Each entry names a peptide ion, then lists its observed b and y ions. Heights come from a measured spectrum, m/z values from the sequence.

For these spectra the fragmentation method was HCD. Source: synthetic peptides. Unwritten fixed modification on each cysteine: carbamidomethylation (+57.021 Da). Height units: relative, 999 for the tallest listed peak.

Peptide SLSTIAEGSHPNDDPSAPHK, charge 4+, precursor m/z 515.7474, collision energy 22
	147.113(18) y1
	191.116(15) y3(2+)
	201.123(673) b2
	270.150(19) y5(2+)
	288.155(100) b3
	318.677(424) y6(2+)
	376.190(27) y7(2+)
	381.224(55) y3
	389.203(18) b4
	452.262(31) y4
	453.541(23) y13(3+)
	492.243(39) b10(2+)
	520.234(377) y15(3+)
	539.252(62) y10(2+)
	557.929(481) y16(3+)
	573.324(13) b6
	591.611(205) y17(3+)
	607.781(23) y11(2+)
	620.622(780) y18(3+)
	636.346(125) y6
	651.297(31) y12(2+)
	655.305(23) b13(2+)
	658.317(28) y19(3+)
	679.808(341) y13(2+)
	712.818(33) b14(2+)
	744.329(375) y14(2+)
	779.848(999) y15(2+)
	836.390(447) y16(2+)

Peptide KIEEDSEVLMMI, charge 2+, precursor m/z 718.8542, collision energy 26
	132.102(228) y1
	242.186(69) b2
	263.142(888) y2
	394.183(141) y3
	465.724(171) b8(2+)
	500.271(68) b4
	522.266(473) b9(2+)
	587.787(218) b10(2+)
	653.307(117) b11(2+)
	831.373(146) b7
	930.441(623) b8
	1043.526(999) b9
	1174.566(915) b10
	1305.606(128) b11

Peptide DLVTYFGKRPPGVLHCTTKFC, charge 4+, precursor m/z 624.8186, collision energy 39
	179.048(983) y1
	229.118(999) b2
	326.117(472) y2
	328.187(77) b3
	408.673(7) y6(2+)
	429.234(38) b4
	454.212(169) y3
	477.202(154) y7(2+)
	533.744(23) y8(2+)
	555.260(87) y4
	586.636(23) y15(3+)
	614.322(8) b16(3+)
	635.659(106) y16(3+)
	656.307(102) y5
	660.315(13) y11(2+)
	690.013(57) y17(3+)
	723.696(54) y18(3+)
	756.719(13) y19(3+)
	772.435(12) b14(2+)
	786.892(26) y13(2+)
	794.413(9) y20(3+)
	816.338(143) y6
	879.451(100) y15(2+)
	952.985(102) y16(2+)
	1034.516(42) y17(2+)
	1066.481(14) y8
	1416.676(21) y12